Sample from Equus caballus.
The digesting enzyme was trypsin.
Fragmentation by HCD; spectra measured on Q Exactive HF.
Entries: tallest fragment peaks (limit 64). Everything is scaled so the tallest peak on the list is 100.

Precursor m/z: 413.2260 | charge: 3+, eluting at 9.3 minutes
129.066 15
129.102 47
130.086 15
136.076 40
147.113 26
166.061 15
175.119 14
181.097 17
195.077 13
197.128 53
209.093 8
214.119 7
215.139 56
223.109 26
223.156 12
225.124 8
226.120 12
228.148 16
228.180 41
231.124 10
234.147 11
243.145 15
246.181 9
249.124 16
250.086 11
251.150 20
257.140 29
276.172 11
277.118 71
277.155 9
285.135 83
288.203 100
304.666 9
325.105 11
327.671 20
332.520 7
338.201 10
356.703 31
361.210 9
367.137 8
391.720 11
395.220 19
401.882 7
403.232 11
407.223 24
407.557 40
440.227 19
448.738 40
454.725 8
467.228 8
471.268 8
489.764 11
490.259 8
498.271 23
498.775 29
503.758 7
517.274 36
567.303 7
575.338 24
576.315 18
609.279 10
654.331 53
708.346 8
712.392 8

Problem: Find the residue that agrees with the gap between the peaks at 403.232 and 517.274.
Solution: Observed difference: 114.042. Matching residue: asparagine (N). Residue mass: 114.043.

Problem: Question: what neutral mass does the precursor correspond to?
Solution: (m/z − 1.00728) × 3 = 1236.656 Da.

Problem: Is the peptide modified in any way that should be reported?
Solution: Nope.

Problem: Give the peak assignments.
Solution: {"y1": 175.119, "y2": 288.203, "y3": 403.232, "y4": 517.274, "y5": 654.331, "y5++": 327.671, "y6++": 391.720, "y7++": 448.738, "y8++": 498.271, "y8+++": 332.520, "y7-NH3++": 440.227, "y8-NH3++": 489.764, "b2-H2O": 225.124, "b8-NH3++": 467.228, "a2": 215.139, "p-H2O+++": 407.223, "p-NH3+++": 407.557, "internal HND": 367.137}

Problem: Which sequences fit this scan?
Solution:
1. EIVNKHNDLR, 99%